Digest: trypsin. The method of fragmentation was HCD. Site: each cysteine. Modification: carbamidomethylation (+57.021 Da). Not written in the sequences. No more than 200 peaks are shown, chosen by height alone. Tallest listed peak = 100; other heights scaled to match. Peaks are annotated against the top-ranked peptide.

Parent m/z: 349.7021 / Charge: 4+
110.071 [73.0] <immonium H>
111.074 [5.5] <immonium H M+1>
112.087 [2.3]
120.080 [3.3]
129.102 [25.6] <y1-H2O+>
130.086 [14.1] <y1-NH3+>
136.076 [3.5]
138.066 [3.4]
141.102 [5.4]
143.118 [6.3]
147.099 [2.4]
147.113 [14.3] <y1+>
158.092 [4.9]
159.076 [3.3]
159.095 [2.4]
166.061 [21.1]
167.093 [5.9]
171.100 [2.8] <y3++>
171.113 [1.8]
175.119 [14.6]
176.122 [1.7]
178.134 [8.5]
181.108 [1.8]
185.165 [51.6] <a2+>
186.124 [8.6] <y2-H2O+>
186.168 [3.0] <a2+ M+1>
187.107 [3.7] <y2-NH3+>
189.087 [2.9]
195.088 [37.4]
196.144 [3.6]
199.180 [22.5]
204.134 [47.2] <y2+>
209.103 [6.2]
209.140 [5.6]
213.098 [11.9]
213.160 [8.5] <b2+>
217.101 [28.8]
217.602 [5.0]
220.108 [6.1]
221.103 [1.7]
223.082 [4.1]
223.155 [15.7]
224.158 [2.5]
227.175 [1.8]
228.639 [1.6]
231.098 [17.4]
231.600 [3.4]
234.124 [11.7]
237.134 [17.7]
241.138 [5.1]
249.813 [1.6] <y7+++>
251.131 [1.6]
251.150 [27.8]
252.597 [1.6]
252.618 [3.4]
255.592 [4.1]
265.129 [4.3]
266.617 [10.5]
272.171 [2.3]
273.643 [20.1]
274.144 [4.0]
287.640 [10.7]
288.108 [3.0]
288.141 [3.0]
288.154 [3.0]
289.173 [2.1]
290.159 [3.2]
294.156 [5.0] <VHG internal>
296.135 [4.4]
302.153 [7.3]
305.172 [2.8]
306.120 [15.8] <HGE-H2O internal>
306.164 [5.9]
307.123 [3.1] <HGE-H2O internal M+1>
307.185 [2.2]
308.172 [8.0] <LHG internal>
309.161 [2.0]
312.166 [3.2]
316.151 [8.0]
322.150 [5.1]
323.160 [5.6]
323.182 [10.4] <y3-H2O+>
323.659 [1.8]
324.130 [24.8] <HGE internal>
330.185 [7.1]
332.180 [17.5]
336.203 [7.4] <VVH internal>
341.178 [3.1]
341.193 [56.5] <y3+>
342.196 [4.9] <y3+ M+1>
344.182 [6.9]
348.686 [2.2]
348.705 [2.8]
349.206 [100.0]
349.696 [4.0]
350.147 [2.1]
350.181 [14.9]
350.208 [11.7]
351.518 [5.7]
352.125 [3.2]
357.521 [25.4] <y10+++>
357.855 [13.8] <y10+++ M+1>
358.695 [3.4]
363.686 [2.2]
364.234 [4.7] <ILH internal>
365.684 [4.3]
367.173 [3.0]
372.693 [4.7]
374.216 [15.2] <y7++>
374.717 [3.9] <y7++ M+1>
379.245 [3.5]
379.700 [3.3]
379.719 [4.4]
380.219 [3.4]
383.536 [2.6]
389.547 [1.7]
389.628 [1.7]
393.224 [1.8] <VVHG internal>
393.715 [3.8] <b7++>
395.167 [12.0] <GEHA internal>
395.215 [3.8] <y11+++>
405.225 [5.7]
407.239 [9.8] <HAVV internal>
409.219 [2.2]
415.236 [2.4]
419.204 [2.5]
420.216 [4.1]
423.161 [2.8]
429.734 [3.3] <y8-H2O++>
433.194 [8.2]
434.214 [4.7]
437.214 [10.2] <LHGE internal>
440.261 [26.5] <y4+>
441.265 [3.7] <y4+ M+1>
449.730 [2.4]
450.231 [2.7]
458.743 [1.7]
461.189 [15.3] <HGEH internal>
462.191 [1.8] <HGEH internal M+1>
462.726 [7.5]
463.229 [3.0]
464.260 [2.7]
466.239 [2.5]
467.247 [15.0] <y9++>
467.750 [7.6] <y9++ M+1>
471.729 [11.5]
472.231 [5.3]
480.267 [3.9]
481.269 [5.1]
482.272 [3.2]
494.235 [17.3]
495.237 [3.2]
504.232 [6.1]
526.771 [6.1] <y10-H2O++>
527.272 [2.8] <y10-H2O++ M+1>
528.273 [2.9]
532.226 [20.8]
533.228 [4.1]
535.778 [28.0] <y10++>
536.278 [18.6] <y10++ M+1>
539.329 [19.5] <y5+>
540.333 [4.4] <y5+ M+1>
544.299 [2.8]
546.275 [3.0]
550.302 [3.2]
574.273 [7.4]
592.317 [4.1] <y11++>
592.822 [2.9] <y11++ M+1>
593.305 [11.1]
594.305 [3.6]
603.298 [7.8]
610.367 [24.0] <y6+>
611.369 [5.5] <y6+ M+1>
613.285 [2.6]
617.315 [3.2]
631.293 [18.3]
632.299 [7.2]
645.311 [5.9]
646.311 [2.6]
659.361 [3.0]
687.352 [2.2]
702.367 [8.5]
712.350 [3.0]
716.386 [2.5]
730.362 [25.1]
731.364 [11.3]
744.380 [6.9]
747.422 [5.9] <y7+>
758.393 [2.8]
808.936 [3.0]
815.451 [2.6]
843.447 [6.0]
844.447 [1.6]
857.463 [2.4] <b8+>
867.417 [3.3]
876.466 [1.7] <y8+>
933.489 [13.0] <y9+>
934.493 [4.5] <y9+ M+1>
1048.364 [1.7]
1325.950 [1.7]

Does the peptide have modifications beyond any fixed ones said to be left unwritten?
No, there is none to report.

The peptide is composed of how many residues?
It has 13 residues.

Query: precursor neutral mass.
The value is 1394.779 Da, the product of (m/z − 1.00728) and 4.

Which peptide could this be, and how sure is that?
* VILHGEHAVVHGK (high)